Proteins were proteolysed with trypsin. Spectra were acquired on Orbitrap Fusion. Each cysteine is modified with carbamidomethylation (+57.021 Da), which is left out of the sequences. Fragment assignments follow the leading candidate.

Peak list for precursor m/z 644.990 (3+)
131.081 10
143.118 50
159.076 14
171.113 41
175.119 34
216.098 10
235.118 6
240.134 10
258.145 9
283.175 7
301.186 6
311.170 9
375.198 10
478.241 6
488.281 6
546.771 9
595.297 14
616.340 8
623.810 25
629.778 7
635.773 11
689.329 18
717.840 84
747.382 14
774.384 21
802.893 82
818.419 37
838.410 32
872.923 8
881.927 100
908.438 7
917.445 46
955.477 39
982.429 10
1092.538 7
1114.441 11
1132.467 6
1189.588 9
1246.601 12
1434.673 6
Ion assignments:
131.08 internal AS-CO
143.12 a2+
159.08 internal AS
171.11 b2+
175.12 y1+
216.10 internal SAG
235.12 internal PH
240.13 b3-H2O+
258.15 b3+
311.17 b4-H2O+
375.20 y3+
478.24 y8++
488.28 y4+
546.77 y9++
595.30 y10++
616.34 y5+
623.81 y11++
689.33 y12++
717.84 y13++
747.38 y6+
774.38 y14++
802.89 y15++
818.42 y7+
838.41 y16++
872.92 y17-H2O++
881.93 y17++
908.44 y18-H2O++
917.45 y18++
955.48 y8+
1092.54 y9+
1189.59 y10+
1246.60 y11+
1434.67 y13+
Candidates, best first:
#1 VASAGLGMGPHHAMQIAER	firm, 99%
Elemental formula: C81H133N27O24S2 | Calculated mass: 1931.9458 Da | Explained intensity: 93% | Backbone bonds with an ion: 17 of 18 | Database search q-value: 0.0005 | Measured neutral mass: 1931.948 Da